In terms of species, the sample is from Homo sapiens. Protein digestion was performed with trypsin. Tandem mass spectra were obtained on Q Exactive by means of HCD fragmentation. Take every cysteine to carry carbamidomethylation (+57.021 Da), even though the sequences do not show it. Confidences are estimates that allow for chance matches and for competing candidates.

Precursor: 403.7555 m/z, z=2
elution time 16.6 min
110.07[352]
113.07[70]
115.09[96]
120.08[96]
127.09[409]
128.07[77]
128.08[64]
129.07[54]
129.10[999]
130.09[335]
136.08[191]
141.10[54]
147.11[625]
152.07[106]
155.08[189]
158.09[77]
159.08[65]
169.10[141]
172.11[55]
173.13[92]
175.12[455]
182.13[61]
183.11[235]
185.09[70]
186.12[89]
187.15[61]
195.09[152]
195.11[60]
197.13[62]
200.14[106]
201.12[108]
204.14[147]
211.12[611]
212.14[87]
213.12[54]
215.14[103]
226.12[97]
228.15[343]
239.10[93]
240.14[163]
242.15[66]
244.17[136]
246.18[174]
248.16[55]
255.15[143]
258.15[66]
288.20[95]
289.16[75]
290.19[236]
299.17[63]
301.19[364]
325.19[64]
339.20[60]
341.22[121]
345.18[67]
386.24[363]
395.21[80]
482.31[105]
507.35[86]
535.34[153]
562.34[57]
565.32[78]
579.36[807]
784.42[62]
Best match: ARPPLPR
Est. probability: 60%
Measured neutral mass: 805.496 Da
Fragment assignments: 579.36 [y5]; 211.12 [b2-NH3]; 175.12 [y1]; 228.15 [b2]; 290.19 [y5(2+)]; 535.34 [b5]; 255.15 [y2-NH3]; 482.31 [y4]; 507.35 [a5]; 158.09 [y1-NH3]; 562.34 [y5-NH3]